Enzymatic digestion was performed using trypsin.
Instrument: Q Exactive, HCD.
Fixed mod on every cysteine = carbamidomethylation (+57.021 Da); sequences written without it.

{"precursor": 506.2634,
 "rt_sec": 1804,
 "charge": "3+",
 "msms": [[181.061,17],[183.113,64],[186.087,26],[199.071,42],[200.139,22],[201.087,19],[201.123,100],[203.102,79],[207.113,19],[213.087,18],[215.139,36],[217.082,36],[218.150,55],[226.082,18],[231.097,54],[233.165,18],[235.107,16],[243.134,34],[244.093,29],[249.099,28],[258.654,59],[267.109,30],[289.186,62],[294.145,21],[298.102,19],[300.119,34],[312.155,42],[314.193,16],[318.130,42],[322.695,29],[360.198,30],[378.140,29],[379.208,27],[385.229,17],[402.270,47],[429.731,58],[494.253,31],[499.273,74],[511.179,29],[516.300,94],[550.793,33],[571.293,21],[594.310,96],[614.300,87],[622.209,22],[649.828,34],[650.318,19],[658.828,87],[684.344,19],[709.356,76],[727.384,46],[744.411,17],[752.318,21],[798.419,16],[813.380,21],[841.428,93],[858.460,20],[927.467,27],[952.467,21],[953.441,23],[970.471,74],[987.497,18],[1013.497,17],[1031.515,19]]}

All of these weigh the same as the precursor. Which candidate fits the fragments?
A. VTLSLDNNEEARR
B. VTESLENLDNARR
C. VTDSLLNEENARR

Result: B, VTESLENLDNARR. b and y ions with a match: 3 for A, 12 for B and 5 for C.

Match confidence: secure, 99%
Annotation: 516.300 (y4) | 258.654 (y4²⁺) | 744.411 (y6) | 858.460 (y7) | 429.731 (y7²⁺) | 987.497 (y8) | 494.253 (y8²⁺) | 550.793 (y9²⁺) | 594.310 (y10²⁺) | 658.828 (y11²⁺) | 709.356 (y12²⁺) | 201.123 (b2) | 314.193 (y2-NH3) | 385.229 (y3-NH3) | 499.273 (y4-NH3) | 614.300 (y5-NH3) | 727.384 (y6-NH3) | 841.428 (y7-NH3) | 970.471 (y8-NH3) | 649.828 (y11-H2O²⁺) | 650.318 (y11-NH3²⁺) | 183.113 (b2-H2O) | 312.155 (b3-H2O) | 186.087 (internal-NA) | 199.071 (internal-ES-H2O) | 203.102 (internal-TE-CO) | 213.087 (internal-TE-H2O) | 215.139 (internal-LE-CO) | 217.082 (internal-ES) | 226.082 (internal-EN-H2O) | 231.097 (internal-TE) | 243.134 (internal-LE) | 244.093 (internal-EN) | 300.119 (internal-TES-H2O) | 318.130 (internal-TES)